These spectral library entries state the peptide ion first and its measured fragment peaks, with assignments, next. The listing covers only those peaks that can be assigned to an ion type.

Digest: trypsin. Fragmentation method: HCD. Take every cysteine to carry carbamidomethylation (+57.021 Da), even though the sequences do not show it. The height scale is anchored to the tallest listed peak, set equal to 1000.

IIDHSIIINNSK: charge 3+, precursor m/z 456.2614
147.113 = 505 y1
173.129 = 371 internal SI-CO
199.181 = 872 a2
201.125 = 246 internal SI
225.098 = 304 internal HS
227.175 = 228 b2
228.134 = 319 internal IN
229.093 = 218 internal NN
234.146 = 310 y2
253.093 = 672 internal DH
348.186 = 500 y3
366.180 = 333 internal IDH
445.203 = 284 y4-NH3
451.265 = 154 a4
453.212 = 320 internal IDHS
462.231 = 1000 y4
479.259 = 176 b4
504.285 = 369 y9-H2O²⁺
513.291 = 393 y9²⁺
538.296 = 240 a5
548.286 = 444 b5-H2O
558.289 = 163 y5-NH3
561.797 = 169 y10-H2O²⁺
562.301 = 229 y10-NH3²⁺
566.295 = 613 b5
570.802 = 247 y10²⁺
575.311 = 998 y5
618.344 = 268 y11-H2O²⁺
661.369 = 480 b6-H2O
679.382 = 605 b6
688.402 = 697 y6
792.450 = 165 b7
801.487 = 314 y7
888.514 = 574 y8
Probability: 0.99